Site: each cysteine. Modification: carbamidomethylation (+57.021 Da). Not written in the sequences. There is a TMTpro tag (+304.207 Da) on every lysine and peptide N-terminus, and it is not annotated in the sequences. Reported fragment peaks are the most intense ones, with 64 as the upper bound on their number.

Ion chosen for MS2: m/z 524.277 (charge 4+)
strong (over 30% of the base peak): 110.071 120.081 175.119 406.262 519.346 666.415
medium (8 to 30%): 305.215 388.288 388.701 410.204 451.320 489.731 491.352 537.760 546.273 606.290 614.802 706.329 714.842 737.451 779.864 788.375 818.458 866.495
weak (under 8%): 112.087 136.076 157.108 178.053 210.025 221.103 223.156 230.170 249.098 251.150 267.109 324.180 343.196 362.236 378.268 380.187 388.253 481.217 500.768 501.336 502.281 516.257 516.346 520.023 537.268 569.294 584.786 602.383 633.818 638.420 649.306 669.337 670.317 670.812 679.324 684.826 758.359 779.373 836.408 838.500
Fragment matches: 110.071 imm(H) | 112.087 imm(R-NH3) | 120.081 imm(F) | 157.108 y1-H2O | 175.119 y1 | 223.156 HL-CO internal | 249.098 EH-H2O internal | 251.150 HL internal | 267.109 EH internal | 305.215 tag ion | 324.180 y4++ | 378.268 a1 | 380.187 y5-NH3++ | 388.701 y5++ | 406.262 b1 | 410.204 y9+++ | 481.217 y7-NH3++ | 489.731 y7++ | 491.352 a2 | 501.336 b2-H2O | 502.281 b6++ | 519.346 b2 | 520.023 precursor-NH3++++ | 537.268 y8-H2O++ | 537.760 y8-NH3++ | 546.273 y8++ | 606.290 y9-NH3++ | 614.802 y9++ | 638.420 a3 | 666.415 b3 | 670.317 y10-H2O++ | 670.812 y10-NH3++ | 679.324 y10++ | 706.329 y11-NH3++ | 714.842 y11++ | 737.451 b4 | 779.373 y12-H2O++ | 779.864 y12-NH3++ | 788.375 y12++ | 836.408 y13-NH3++ | 838.500 a5 | 866.495 b5
Proposed peptide: TIFAEHLSDECRRR - confident
Modifications: only the fixed ones; Protein: Large ribosomal subunit protein uL3-like (Rpl3l, E9PWZ3); Protein's organism: Mus musculus; Precursor neutral mass: 2093.079 Da; Residues whose order the peaks leave open: S8-D9, C11-R13

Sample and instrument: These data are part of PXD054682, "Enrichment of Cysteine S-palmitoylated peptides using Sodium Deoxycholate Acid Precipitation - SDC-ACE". Organisms in this study: Acyrthosiphon pisum and Mus musculus. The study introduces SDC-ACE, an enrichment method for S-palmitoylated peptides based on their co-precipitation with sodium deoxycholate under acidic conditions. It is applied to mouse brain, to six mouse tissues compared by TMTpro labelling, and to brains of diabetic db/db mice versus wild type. Sample conditions: material: tissue membrane protein fraction (pooled TMT mix of six tissues); tmt channels: kidney, heart, brain, liver, brown adipose tissue, white adipose tissue (2 replicates each), tissue mixture; extract: SDC-ACE enriched de-palmitoylated peptides; method: TMTpro labelling, high pH RP fractionation, Orbitrap Exploris 480, HCD; fraction: high pH fraction 05. Proteolytic enzyme: trypsin. Fragmentation = HCD.